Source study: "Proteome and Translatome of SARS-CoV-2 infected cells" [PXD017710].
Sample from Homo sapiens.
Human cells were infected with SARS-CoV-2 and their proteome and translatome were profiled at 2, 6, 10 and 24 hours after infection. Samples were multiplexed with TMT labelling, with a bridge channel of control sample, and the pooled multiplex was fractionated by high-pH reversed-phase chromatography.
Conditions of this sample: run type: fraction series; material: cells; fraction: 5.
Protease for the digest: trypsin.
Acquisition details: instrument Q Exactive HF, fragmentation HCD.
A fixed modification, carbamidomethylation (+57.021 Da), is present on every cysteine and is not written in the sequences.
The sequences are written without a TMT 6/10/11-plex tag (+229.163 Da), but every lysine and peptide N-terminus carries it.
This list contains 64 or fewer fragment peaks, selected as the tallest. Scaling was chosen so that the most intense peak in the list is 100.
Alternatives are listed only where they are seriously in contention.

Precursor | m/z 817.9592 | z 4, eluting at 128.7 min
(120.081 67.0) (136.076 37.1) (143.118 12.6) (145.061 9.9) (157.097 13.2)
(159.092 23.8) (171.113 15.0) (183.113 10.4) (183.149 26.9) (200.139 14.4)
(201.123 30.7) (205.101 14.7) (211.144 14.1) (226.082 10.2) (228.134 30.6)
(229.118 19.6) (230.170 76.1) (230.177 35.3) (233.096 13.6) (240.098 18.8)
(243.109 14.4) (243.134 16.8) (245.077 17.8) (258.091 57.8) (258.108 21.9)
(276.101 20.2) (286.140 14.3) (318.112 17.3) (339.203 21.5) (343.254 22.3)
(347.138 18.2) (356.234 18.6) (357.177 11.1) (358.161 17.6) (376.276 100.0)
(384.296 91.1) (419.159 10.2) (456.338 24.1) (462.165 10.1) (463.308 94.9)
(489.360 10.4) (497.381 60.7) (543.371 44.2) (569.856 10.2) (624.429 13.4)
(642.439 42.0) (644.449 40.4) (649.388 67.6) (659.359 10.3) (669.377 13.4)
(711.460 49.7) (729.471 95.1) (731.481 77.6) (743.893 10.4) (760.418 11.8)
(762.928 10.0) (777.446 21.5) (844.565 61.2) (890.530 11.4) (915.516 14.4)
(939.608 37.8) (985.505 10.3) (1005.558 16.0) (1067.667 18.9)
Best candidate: ILSVSPIQAEQELEDLVAVDLQWSK - firm
Mods: only the fixed ones; Mass error: +2.1 ppm; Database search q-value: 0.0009; Measured neutral mass: 3267.808 Da
Interpreted peaks:
(120.081 67.0)(unassigned) (136.076 37.1)(unassigned) (143.118 12.6)(unassigned) (145.061 9.9)(unassigned) (157.097 13.2)(unassigned)
(159.092 23.8)(imm. W) (171.113 15.0)(unassigned) (183.113 10.4)(unassigned) (183.149 26.9)(unassigned) (200.139 14.4)(unassigned)
(201.123 30.7)(unassigned) (205.101 14.7)(unassigned) (211.144 14.1)(unassigned) (226.082 10.2)(unassigned) (228.134 30.6)(unassigned)
(229.118 19.6)(unassigned) (230.170 76.1)(whole tag) (230.177 35.3)(unassigned) (233.096 13.6)(unassigned) (240.098 18.8)(unassigned)
(243.109 14.4)(unassigned) (243.134 16.8)(unassigned) (245.077 17.8)(unassigned) (258.091 57.8)(unassigned) (258.108 21.9)(unassigned)
(276.101 20.2)(unassigned) (286.140 14.3)(int AVD) (318.112 17.3)(unassigned) (339.203 21.5)(int PIQ) (343.254 22.3)(b1)
(347.138 18.2)(unassigned) (356.234 18.6)(unassigned) (357.177 11.1)(int DLQ) (358.161 17.6)(int LED) (376.276 100.0)(y1)
(384.296 91.1)(unassigned) (419.159 10.2)(unassigned) (456.338 24.1)(b2) (462.165 10.1)(unassigned) (463.308 94.9)(y2)
(489.360 10.4)(unassigned) (497.381 60.7)(unassigned) (543.371 44.2)(b3) (569.856 10.2)(unassigned) (624.429 13.4)(b4-H2O)
(642.439 42.0)(b4) (644.449 40.4)(unassigned) (649.388 67.6)(y3) (659.359 10.3)(unassigned) (669.377 13.4)(unassigned)
(711.460 49.7)(b5-H2O) (729.471 95.1)(b5) (731.481 77.6)(unassigned) (743.893 10.4)(unassigned) (760.418 11.8)(y4-NH3)
(762.928 10.0)(unassigned) (777.446 21.5)(y4) (844.565 61.2)(unassigned) (890.530 11.4)(y5) (915.516 14.4)(unassigned)
(939.608 37.8)(b7) (985.505 10.3)(unassigned) (1005.558 16.0)(y6) (1067.667 18.9)(b8)